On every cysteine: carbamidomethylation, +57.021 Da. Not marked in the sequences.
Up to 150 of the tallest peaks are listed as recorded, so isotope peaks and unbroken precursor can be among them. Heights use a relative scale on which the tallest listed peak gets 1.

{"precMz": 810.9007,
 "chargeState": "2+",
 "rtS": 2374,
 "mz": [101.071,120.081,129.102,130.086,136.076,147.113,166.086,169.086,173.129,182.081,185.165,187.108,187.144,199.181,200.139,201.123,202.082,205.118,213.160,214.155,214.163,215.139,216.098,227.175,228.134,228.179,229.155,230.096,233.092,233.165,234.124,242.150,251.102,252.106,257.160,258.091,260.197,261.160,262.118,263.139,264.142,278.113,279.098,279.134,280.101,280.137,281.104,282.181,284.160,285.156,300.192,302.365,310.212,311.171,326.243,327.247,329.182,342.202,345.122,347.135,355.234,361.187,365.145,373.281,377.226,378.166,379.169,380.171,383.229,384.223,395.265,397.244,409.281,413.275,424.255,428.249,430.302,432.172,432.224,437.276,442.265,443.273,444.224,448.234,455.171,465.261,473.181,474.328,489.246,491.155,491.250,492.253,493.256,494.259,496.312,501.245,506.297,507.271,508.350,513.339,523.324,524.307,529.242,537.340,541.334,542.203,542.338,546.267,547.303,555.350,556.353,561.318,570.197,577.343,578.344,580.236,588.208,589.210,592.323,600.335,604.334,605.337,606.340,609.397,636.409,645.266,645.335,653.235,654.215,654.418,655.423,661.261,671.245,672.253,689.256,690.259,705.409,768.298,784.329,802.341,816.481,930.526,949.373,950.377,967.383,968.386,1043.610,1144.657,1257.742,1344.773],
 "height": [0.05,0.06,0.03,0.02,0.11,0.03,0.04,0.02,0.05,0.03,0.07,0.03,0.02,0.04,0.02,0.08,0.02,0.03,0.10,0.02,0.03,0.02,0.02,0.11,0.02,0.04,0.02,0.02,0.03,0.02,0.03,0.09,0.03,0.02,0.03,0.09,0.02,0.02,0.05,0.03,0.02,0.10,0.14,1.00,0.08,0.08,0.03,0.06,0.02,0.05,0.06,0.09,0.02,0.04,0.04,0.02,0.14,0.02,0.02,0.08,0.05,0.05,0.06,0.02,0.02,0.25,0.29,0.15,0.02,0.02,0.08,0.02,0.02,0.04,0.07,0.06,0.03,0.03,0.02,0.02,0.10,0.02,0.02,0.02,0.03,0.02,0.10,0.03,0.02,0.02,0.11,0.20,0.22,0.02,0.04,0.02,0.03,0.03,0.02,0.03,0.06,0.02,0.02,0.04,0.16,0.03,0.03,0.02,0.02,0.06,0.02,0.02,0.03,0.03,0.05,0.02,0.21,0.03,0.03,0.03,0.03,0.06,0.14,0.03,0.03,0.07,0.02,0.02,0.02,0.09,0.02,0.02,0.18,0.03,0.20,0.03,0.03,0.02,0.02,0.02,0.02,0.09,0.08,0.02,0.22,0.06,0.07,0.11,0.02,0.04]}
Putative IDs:
#1 IVSLQIPCSQDTPY, 99%
Monoisotopic mass: 1619.7865 Da; Precursor mass error: +0.2 ppm; Matched intensity: 40%; Bond coverage: 7 of 13; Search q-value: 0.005; Measured neutral mass: 1619.787 Da; Order taken from the database: I1-V2, P7-T12
Assigned peaks:
Q immonium: 101.071
Y immonium: 136.076
y1: 182.081
a2: 185.165
b2: 213.160
b2 isotope: 214.163
y2: 279.134
y2 isotope: 280.137
b3-H2O: 282.181
b3: 300.192
int(SLQ-H2O): 311.171
int(SLQ): 329.182
int(PCS): 345.122
int(LQI): 355.234
b4-H2O: 395.265
b4: 413.275
int(VSLQ): 428.249
int(SQDT): 432.172
int(SLQI): 442.265
int(PCSQ): 473.181
int(CSQD): 491.155
a5: 513.339
b5-H2O: 523.324
b5-NH3: 524.307
b5: 541.334
b5 isotope: 542.338
int(PCSQD): 588.208
int(PCSQD) isotope: 589.210
b6-H2O: 636.409
b6: 654.418
b6 isotope: 655.423
int(PCSQDT): 689.256
int(PCSQDT) isotope: 690.259
y8-H2O: 949.373
y8-H2O isotope: 950.377
y8: 967.383
y8 isotope: 968.386

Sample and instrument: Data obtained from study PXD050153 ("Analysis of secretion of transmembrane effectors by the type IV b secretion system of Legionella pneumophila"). Species of origin: Legionella pneumophila. The protease used was trypsin. MS2 spectra: HCD, acquired on Q Exactive.